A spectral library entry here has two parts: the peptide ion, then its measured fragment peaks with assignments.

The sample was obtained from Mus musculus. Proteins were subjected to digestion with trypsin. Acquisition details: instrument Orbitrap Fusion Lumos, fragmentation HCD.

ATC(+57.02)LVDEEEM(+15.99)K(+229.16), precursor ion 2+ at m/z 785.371
133.043 <32> <immonium C(cam)>
145.097 <3> <a2>
155.081 <6> <b2-H2O>
172.108 <5>
173.092 <5> <b2>
178.200 <9>
185.165 <3>
224.103 <30>
230.170 <27> <intact tag>
242.113 <5>
245.077 <3>
246.127 <32>
262.086 <7>
272.070 <5>
273.213 <4>
274.122 <17>
284.161 <5>
287.117 <6>
288.236 <3>
301.244 <4>
315.112 <55> <b3-H2O>
327.203 <6>
333.123 <31> <b3>
355.198 <13>
359.138 <3>
373.191 <8> <internal C(+57.02)LV>
375.170 <6> <internal TC(+57.02)L>
376.276 <33> <y1>
418.212 <6> <a4>
446.207 <10> <b4>
447.313 <5>
459.313 <25> <y2-CH4SO>
488.217 <3> <internal C(+57.02)LVD>
523.311 <12> <y2>
570.345 <5>
588.355 <27> <y3-CH4SO>
632.393 <4>
634.344 <3> <y3-H2O>
652.354 <15> <y3>
699.387 <7>
703.398 <10>
717.398 <30> <y4-CH4SO>
721.408 <25>
763.386 <3> <y4-H2O>
781.396 <12> <y4>
828.430 <15>
846.440 <33> <y5-CH4SO>
875.431 <3>
892.428 <5> <y5-H2O>
910.438 <14> <y5>
943.456 <6>
944.442 <3>
961.467 <100> <y6-CH4SO>
974.499 <3>
1007.454 <6> <y6-H2O>
1010.442 <3>
1025.465 <34> <y6>
1042.524 <4>
1060.535 <62> <y7-CH4SO>
1106.524 <3> <y7-H2O>
1124.533 <17> <y7>
1173.619 <16> <y8-CH4SO>
1237.619 <4> <y8>
1333.650 <3> <y9-CH4SO>
Posterior probability: 0.99